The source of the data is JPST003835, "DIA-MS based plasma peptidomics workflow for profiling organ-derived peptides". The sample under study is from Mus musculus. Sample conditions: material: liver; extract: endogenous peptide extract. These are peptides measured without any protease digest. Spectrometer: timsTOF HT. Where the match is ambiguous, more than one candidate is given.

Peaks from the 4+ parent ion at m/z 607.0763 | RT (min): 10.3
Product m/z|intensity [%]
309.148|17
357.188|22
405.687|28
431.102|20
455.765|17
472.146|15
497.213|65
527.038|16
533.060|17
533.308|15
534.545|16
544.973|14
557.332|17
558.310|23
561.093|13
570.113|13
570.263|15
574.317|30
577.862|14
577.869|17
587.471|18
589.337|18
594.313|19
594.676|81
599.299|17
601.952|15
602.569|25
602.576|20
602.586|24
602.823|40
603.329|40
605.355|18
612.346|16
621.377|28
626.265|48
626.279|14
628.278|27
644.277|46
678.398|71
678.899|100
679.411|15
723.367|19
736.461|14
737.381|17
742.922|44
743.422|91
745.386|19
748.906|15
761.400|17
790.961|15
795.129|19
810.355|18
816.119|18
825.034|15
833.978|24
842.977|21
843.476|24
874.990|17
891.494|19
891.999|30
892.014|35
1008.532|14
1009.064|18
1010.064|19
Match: GHTNSFPSLENSVKPRKQRKD (90%)
Chemical formula: C103H169N35O33
Calculated monoisotopic mass: 2424.2622 Da
Bond coverage: 8 of 20
Species: Mus musculus
Neutral mass: 2424.276 Da
Order not shown by the fragments: G1-S5, V13-D21
Labelled peaks:
* 405.687 = b8-H2O^2
* 455.765 = y7-NH3^2
* 497.213 = b5
* 533.308 = y13^3
* 577.862 = y9^2
* 594.676 = y15^3
* 602.569 = precursor-H2O^4
* 602.823 = precursor-NH3^4
* 621.377 = y10^2
* 626.265 = b6-H2O
* 644.277 = b6
* 678.398 = y11^2
* 678.899 = y11^2 13C
* 742.922 = y12^2
* 790.961 = y13-NH3^2
* 810.355 = b8-H2O
* 833.978 = y14-H2O^2
* 842.977 = y14^2
* 843.476 = y14^2 13C
* 891.494 = y15^2
* 891.999 = y15^2 13C